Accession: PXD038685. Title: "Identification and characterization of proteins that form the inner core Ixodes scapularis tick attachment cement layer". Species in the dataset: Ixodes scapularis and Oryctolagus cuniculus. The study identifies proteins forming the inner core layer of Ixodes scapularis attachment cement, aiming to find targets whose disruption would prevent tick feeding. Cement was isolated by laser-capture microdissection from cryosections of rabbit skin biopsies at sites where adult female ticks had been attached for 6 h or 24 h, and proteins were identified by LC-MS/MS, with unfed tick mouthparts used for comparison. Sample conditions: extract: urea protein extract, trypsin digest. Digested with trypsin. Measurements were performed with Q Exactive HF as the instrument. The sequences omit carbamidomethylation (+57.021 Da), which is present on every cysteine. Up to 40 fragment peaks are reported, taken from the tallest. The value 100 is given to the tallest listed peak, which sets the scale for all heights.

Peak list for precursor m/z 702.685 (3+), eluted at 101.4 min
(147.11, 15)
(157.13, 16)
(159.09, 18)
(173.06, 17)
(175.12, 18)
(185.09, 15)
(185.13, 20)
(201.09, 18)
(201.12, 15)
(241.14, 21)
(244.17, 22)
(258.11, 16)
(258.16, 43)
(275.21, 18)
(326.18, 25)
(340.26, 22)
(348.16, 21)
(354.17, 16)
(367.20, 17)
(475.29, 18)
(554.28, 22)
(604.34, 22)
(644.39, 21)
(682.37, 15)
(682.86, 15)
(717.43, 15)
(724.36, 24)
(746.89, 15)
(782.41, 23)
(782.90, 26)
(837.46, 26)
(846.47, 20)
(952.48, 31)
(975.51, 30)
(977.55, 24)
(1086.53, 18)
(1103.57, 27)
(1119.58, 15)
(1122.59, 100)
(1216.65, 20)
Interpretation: GDQELAEFLQEEIEAEKK
Est. probability: 0.99
Other possibilities: none
PTMs: none | Calculated monoisotopic mass: 2105.0164 Da | Bond coverage: 13 of 17 | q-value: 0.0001
Assigned peaks:
(147.11, 15) y1
(157.13, 16) unassigned
(159.09, 18) unassigned
(173.06, 17) b2
(175.12, 18) unassigned
(185.09, 15) unassigned
(185.13, 20) unassigned
(201.09, 18) unassigned
(201.12, 15) unassigned
(241.14, 21) unassigned
(244.17, 22) unassigned
(258.11, 16) unassigned
(258.16, 43) unassigned
(275.21, 18) y2
(326.18, 25) unassigned
(340.26, 22) unassigned
(348.16, 21) internal-AEF
(354.17, 16) unassigned
(367.20, 17) unassigned
(475.29, 18) y4
(554.28, 22) unassigned
(604.34, 22) y5
(644.39, 21) unassigned
(682.37, 15) y11^2
(682.86, 15) unassigned
(717.43, 15) y6
(724.36, 24) unassigned
(746.89, 15) y12^2
(782.41, 23) y13^2
(782.90, 26) y13^2+i
(837.46, 26) unassigned
(846.47, 20) y7
(952.48, 31) unassigned
(975.51, 30) y8
(977.55, 24) unassigned
(1086.53, 18) y9-NH3
(1103.57, 27) y9
(1119.58, 15) unassigned
(1122.59, 100) unassigned
(1216.65, 20) y10